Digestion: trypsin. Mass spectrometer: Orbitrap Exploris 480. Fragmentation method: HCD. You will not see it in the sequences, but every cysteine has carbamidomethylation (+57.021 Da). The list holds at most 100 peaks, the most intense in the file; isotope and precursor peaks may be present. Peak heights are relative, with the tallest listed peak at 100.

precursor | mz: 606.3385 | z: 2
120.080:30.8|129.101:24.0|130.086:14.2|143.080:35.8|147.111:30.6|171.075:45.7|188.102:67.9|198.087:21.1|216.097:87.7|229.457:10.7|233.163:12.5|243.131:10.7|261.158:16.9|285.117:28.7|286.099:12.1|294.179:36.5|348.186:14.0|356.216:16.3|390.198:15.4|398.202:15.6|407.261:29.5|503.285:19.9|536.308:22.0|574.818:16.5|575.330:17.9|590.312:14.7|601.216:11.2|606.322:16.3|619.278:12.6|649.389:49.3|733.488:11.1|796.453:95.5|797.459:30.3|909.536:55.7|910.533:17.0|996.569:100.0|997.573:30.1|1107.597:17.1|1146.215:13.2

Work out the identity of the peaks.
immonium F 120.080
y1-H2O 129.101
y1-NH3 130.086
y1 147.111
a2 188.102
b2-H2O 198.087
b2 216.097
LF-CO internal 233.163
IE internal 243.131
LF internal 261.158
b3-H2O 285.117
b3-NH3 286.099
y2 294.179
SLF internal 348.186
IEL internal 356.216
FIE internal 390.198
b4-H2O 398.202
y3 407.261
LFIE internal 503.285
y4 536.308
y5 649.389
y6 796.453
y6 isotope 797.459
y7 909.536
y7 isotope 910.533
y8 996.569
y8 isotope 997.573

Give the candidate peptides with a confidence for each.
{"NTSLFIELFK": "99%"}

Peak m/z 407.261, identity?
The m/z 407.261 peak is y3, meaning the last 3 residues (LFK), charge 1+.

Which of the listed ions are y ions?
y1, y2, y3, y4, y5, y6, y7 and y8.

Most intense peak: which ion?
It is y8 at m/z 996.569: the last 8 residues (SLFIELFK), charge 1+.